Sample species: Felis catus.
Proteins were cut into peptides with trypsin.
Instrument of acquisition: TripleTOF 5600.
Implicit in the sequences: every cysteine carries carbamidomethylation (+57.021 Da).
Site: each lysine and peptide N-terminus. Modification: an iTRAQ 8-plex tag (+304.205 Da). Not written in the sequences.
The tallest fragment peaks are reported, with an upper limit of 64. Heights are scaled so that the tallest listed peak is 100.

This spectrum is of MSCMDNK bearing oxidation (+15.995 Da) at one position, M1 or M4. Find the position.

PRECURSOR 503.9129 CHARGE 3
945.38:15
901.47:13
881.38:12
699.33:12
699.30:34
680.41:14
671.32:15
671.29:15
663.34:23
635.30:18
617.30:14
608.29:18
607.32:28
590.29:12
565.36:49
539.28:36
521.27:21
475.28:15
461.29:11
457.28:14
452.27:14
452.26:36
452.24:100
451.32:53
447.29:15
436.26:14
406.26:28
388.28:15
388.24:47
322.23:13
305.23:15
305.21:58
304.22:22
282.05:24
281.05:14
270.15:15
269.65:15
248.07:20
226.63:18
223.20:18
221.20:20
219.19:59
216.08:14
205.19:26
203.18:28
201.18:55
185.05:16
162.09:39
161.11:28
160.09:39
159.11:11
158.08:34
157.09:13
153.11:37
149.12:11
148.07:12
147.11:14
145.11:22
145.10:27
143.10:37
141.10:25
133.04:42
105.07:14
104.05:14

M1 is the modified position, so the peptide reads M[+15.9949]SCMDNK. b1 at 452.26, b2 at 539.28 and b3 at 699.30: consistent with M1, not with M4.

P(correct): 0.98
Labelled peaks:
ion	m/z
y1	451.32
y2	565.36
b1	452.26
b2	539.28
b3	699.30
b5	945.38
b2-CH4SO	475.28
b2-H2O	521.27
b3-CH4SO	635.30
a3	671.32
imm. M	104.05
imm. C(cam)	133.04